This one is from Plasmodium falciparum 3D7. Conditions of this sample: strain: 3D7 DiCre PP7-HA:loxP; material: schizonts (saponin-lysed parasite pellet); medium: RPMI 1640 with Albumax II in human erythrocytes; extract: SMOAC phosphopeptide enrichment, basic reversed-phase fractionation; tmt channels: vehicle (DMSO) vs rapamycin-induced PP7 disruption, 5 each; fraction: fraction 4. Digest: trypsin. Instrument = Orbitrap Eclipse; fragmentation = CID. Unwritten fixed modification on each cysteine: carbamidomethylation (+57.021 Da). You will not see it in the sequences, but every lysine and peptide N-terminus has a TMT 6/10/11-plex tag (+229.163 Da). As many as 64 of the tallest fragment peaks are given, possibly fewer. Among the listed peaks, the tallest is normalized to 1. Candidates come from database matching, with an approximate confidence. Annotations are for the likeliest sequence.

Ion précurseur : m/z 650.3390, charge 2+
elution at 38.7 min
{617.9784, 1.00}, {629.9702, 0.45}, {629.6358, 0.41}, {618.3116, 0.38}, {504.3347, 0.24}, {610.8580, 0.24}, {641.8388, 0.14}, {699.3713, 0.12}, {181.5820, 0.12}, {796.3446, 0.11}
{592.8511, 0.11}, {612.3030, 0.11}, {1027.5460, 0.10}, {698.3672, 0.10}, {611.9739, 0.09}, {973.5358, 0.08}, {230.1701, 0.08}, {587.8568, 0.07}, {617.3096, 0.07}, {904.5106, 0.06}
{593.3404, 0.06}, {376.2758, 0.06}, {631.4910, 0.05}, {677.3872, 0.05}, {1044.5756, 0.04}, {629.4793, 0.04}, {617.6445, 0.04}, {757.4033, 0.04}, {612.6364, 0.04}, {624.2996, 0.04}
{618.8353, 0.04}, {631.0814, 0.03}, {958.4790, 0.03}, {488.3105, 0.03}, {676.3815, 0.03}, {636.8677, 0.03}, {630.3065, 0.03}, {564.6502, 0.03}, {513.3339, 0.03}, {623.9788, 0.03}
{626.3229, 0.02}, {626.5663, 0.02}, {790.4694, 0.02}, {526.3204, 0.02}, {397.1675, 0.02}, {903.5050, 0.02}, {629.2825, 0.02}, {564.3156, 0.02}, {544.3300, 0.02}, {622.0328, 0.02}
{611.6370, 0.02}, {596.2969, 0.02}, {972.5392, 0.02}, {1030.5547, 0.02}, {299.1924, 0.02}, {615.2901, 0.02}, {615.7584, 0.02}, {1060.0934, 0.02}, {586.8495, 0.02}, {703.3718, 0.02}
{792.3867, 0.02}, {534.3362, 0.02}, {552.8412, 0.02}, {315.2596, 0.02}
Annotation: y1 +K (376.2758), y2 +Q (504.3347), y4 +GD (676.3815), y6 +NL (903.5050), b1 +S[Phospho] (397.1675), b3 +NL (624.2996), b5 +GD (796.3446), b3-H3PO4 (526.3204), b5-H3PO4 (698.3672), a3 (596.2969), tag ion (230.1701)
First choice: S[Phospho]NLGDQK
Estimated confidence: 90%
PTMs: phosphorylation on S1; Calculated monoisotopic mass: 1298.6637 Da; Precursor mass error: -0.2 ppm; Matched intensity: 14%; Bonds covered: 4 of 6; From protein: Potassium channel K1 (K1, Q8I5E6); Protein positions: 1430-1436; Neutral mass: 1298.663 Da; Stretches of unproven order: N2-L3, G4-D5